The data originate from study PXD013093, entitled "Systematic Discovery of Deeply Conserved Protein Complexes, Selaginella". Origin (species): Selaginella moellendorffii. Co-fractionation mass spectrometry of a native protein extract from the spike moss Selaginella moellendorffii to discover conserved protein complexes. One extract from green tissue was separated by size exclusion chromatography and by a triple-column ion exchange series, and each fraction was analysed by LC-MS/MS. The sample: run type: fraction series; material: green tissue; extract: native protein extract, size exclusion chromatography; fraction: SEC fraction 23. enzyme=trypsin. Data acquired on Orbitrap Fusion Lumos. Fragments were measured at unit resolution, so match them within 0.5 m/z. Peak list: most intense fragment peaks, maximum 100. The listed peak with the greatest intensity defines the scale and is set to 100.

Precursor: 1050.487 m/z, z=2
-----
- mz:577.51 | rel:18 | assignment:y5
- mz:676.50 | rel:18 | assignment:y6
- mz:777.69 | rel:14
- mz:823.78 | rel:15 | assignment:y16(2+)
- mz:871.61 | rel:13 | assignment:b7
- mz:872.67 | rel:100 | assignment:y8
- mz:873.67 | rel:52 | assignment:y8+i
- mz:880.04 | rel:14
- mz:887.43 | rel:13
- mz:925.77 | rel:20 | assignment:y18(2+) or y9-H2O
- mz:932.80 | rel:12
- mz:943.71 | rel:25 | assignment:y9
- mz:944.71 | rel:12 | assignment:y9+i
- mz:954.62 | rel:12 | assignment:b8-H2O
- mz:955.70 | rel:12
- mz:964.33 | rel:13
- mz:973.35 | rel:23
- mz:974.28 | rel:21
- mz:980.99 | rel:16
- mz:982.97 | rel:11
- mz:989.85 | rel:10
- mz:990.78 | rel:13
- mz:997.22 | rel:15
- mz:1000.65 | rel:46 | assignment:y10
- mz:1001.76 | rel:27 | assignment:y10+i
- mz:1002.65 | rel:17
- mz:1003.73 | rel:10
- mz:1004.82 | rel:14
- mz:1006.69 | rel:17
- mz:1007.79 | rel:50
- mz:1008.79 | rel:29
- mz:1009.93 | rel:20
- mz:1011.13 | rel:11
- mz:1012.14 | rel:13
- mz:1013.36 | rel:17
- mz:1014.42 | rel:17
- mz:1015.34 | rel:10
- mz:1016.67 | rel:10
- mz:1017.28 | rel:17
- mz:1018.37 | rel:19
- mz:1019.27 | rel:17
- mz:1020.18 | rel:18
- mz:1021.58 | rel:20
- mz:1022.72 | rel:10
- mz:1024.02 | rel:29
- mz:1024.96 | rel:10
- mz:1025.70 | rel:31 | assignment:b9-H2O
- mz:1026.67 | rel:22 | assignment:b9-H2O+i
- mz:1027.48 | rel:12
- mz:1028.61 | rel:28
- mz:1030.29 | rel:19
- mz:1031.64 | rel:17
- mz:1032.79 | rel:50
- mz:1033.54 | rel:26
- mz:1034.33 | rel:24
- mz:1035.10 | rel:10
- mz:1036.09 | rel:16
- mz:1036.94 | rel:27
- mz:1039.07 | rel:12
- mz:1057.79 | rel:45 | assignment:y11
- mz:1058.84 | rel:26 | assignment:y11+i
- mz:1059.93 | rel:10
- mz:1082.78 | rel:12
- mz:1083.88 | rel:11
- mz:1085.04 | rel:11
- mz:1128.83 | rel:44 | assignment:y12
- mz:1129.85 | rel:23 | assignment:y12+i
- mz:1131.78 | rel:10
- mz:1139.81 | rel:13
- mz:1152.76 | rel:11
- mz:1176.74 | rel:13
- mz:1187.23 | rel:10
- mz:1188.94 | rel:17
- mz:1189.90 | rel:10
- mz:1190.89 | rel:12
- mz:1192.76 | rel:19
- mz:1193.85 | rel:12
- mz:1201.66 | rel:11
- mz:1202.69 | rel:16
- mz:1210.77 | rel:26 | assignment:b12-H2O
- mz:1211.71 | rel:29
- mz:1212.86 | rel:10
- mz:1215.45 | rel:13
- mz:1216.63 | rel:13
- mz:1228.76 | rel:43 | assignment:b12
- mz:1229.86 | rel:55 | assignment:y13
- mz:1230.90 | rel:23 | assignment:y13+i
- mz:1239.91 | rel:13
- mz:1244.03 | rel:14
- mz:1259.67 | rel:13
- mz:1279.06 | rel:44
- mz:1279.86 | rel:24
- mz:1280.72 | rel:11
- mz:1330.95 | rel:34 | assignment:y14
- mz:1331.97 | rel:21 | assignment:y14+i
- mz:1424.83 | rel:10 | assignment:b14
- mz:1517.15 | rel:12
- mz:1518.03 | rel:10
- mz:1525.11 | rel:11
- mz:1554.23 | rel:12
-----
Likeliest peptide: SYFGEWTTAGGAPVVSEEGR
Match confidence: 99%
Mods: none; Formula: C93H134N24O32; Share of listed intensity explained: 38%; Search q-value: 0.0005; Measured neutral mass: 2098.959 Da